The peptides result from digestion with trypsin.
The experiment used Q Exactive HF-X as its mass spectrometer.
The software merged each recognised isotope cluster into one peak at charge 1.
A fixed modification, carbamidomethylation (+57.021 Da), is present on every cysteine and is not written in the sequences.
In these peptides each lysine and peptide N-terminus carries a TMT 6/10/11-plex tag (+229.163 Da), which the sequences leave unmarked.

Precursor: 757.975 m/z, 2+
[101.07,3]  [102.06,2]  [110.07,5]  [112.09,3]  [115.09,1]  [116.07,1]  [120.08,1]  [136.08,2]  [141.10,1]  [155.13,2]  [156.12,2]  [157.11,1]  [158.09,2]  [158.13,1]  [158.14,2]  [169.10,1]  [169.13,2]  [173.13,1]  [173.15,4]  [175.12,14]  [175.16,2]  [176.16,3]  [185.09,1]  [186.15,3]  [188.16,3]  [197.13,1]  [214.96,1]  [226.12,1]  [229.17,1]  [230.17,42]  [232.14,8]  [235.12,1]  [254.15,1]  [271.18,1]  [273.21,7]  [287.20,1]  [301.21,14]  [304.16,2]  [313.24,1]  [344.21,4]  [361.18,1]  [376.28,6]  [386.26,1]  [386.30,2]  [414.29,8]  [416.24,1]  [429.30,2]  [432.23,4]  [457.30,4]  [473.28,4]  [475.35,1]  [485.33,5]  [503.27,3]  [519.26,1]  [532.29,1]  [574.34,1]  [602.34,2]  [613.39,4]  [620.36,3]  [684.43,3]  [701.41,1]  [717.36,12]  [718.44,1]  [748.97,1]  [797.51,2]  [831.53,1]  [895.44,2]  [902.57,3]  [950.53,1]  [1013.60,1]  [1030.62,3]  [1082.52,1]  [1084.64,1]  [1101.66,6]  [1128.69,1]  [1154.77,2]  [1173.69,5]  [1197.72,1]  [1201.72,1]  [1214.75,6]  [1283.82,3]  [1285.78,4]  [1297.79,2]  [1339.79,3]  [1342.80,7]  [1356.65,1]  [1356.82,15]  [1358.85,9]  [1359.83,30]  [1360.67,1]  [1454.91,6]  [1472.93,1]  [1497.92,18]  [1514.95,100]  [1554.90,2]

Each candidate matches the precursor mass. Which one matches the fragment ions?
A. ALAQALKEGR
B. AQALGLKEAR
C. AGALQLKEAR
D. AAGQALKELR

Which one? A, ALAQALKEGR. For the b and y ions, the match counts are 17 for A, 5 for B, 3 for C and 3 for D.

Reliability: almost certain, 99%
Explained peaks: 1514.95 -> p, 230.17 -> tag ion, 301.21 -> b(1), 175.12 -> y(1), 232.14 -> y(2), 414.29 -> b(2), 273.21 -> a(1), 1214.75 -> y(9), 1101.66 -> y(8), 485.33 -> b(3), 613.39 -> b(4), 1283.82 -> b(8), 902.57 -> y(6), 112.09 -> immonium R-NH3, 101.07 -> immonium Q, 684.43 -> b(5), 1030.62 -> y(7), 386.30 -> a(2), 158.09 -> y(1)-NH3, 1154.77 -> b(7), 797.51 -> b(6), 102.06 -> immonium E, 831.53 -> y(5), 718.44 -> y(4), 361.18 -> y(3), 1084.64 -> y(8)-NH3, 1197.72 -> y(9)-NH3, 748.97 -> p-H2O++, 157.11 -> y(1)-H2O, 1013.60 -> y(7)-NH3, 701.41 -> y(4)-NH3